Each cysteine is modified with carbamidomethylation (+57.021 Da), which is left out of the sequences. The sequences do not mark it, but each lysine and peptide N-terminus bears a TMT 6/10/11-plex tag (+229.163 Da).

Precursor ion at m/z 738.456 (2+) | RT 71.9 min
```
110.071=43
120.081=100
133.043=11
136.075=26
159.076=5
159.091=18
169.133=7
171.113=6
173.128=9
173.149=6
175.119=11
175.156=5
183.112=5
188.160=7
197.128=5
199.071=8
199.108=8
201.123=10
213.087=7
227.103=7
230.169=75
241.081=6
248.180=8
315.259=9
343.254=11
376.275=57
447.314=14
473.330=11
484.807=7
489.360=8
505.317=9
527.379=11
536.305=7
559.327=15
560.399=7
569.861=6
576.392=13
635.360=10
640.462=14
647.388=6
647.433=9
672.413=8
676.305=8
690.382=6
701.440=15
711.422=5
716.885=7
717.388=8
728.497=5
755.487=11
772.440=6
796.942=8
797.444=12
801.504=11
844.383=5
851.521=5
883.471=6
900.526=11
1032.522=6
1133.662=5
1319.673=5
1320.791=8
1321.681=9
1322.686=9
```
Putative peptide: ITDILDSIK
Match confidence: 0.99
Molecular formula: C61[13C]8H120N12[15N]2O20
Theoretical neutral mass: 1474.9012 Da
Cleavages seen: 6 of 8
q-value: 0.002
Order not shown by the fragments: T2-D3, L5-D6
Fragment matches: {"230.169": "whole tag", "315.259": "a1", "343.254": "b1", "376.275": "y1", "489.360": "y2", "559.327": "b3", "576.392": "y3", "672.413": "b4", "900.526": "b6", "1133.662": "y8"}

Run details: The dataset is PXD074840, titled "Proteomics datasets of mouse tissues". The analysed material came from Mus musculus. The protease here was trypsin. Instrument: Orbitrap Exploris 240; fragmentation: HCD.